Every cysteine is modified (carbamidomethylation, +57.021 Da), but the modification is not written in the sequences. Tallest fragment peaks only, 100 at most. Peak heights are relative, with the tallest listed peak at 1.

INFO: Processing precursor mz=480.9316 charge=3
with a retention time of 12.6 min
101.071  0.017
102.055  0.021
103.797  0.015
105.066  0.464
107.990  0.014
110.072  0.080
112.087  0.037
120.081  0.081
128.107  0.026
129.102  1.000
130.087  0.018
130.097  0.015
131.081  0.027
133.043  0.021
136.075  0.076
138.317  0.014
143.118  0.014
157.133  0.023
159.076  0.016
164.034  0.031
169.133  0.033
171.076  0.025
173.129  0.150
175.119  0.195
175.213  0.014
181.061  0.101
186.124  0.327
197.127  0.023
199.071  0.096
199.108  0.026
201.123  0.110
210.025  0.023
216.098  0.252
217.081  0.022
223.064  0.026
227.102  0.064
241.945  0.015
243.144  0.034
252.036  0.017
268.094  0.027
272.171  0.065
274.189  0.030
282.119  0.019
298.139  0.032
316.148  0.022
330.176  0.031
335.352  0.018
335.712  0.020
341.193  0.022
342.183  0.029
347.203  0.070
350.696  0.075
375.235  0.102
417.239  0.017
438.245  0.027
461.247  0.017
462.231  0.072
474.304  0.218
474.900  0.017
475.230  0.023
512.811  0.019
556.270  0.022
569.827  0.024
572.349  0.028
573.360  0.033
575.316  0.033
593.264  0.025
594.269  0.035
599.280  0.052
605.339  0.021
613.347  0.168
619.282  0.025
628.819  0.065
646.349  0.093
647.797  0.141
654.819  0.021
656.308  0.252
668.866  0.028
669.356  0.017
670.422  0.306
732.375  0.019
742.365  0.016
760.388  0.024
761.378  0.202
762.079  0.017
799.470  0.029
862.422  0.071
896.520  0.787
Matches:
  SQSGGKPEPVVTVR [confident]
Modifications: none
Monoisotopic mass: 1439.7732 Da
Intensity explained: 34%
Backbone bonds with an ion: 10 of 13
Protein's organism: Homo sapiens
Precursor neutral mass: 1439.773 Da
Order not fixed by the main ion series: S1-Q2, P9-V10
Assignments:
| m/z | ion |
|---|---|
| 896.520 | y8 |
| 670.422 | y6 |
| 216.098 | b2 |
| 474.304 | y4 |
| 175.119 | y1 |
| 613.347 | y12^2 |
| 375.235 | y3 |
| 199.071 | b2-17 |
| 112.087 | imm. R-17 |
| 243.144 | internal GGK |
| 330.176 | internal SGGK |
| 274.189 | y2 |
| 799.470 | y7 |
| 668.866 | y13-17^2 |
| 569.827 | y11^2 |
| 102.055 | imm. E |
| 335.712 | y6^2 |
| 512.811 | y9^2 |
| 101.071 | imm. Q |

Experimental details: Organism of origin: Homo sapiens. The sample: material: ejaculated spermatozoa. The proteins underwent trypsin digestion. Ions fragmented via HCD.